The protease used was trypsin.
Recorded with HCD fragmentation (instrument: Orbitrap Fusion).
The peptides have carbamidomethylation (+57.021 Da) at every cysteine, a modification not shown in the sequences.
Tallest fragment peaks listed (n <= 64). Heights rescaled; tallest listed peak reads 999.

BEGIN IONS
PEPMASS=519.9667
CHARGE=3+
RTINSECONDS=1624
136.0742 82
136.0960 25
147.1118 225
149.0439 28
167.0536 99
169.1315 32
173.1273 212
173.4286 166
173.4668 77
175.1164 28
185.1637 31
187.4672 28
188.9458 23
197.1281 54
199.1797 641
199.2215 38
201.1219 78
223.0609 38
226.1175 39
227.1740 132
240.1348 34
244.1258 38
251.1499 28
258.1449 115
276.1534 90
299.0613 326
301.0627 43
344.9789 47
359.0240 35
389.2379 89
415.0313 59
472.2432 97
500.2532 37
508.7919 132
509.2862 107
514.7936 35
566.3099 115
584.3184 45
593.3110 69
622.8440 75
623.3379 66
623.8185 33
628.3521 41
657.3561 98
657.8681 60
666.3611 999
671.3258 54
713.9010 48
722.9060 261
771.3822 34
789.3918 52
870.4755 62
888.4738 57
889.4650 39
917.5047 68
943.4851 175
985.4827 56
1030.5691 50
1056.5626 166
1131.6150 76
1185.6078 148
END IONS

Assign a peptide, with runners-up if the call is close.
{"IISLDKVREDIEK": "99%"}

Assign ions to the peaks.
147.1118  y1+
173.1273  int. IS-CO
199.1797  a2+
201.1219  int. IS
227.1740  b2+
244.1258  y4-NH3++
258.1449  y2-H2O+
276.1534  y2+
389.2379  y3+
508.7919  y8++
566.3099  y9++
622.8440  y10++
657.3561  y11-H2O++
666.3611  y11++
713.9010  y12-H2O++
722.9060  y12++
870.4755  y7-H2O+
888.4738  y7+
1131.6150  y9+

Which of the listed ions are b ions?
b2.

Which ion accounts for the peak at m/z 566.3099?
Ion y9++ is the peak at m/z 566.3099: the last 9 residues (DKVREDIEK), charge 2+.

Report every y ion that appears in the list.
y1, y2, y3, y7, y8, y9, y10, y11 and y12.

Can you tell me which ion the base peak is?
That peak, m/z 666.3611, is y11++: the last 11 residues (SLDKVREDIEK), charge 2+.